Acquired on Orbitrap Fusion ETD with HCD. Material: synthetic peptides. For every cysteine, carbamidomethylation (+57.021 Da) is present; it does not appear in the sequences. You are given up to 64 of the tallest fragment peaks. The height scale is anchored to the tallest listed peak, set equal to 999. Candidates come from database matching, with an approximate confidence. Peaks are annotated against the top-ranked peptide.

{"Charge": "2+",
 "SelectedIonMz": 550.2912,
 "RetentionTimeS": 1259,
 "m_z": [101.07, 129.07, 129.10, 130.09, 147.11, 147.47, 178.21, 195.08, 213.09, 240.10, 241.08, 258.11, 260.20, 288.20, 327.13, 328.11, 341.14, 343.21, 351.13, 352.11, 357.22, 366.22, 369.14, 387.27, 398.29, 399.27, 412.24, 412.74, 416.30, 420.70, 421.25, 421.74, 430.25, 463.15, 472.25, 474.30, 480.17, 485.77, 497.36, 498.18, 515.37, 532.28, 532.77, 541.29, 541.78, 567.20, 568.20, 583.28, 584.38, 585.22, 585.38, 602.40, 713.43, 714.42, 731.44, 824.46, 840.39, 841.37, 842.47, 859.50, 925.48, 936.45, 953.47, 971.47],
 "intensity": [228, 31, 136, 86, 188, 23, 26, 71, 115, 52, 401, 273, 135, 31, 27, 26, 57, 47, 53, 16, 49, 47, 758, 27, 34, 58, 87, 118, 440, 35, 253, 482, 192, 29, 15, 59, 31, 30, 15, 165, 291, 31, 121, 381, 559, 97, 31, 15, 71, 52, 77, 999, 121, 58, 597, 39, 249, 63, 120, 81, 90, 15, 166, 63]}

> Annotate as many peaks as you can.
147.11 = y1, 260.20 = y2, 416.30 = y3, 515.37 = y4, 602.40 = y5, 731.44 = y6, 366.22 = y6^2+, 859.50 = y7, 430.25 = y7^2+, 241.08 = b2, 369.14 = b3, 498.18 = b4, 840.39 = b7, 420.70 = b7^2+, 953.47 = b8, 129.10 = y1-H2O, 130.09 = y1-NH3, 398.29 = y3-H2O, 399.27 = y3-NH3, 497.36 = y4-H2O, 584.38 = y5-H2O, 713.43 = y6-H2O, 714.42 = y6-NH3, 357.22 = y6-H2O^2+, 842.47 = y7-NH3, 421.25 = y7-H2O^2+, 421.74 = y7-NH3^2+, 485.77 = y8-H2O^2+, 351.13 = b3-H2O, 352.11 = b3-NH3, 480.17 = b4-H2O, 567.20 = b5-H2O, 936.45 = b8-NH3, 213.09 = a2, 341.14 = a3, 925.48 = a8, 541.29 = p-H2O^2+, 541.78 = p-NH3^2+, 240.10 = int(EQ-H2O), 258.11 = int(EQ), 343.21 = int(SVR), 472.25 = int(ESVR), 101.07 = Q immonium, 568.20 = b5-H2O 13C

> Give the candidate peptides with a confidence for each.
(pyro)-QEQESVRLK
Conf.: 99%

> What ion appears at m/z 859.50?
m/z 859.50 is identified as y7, representing the last 7 residues (QESVRLK), charge 1+.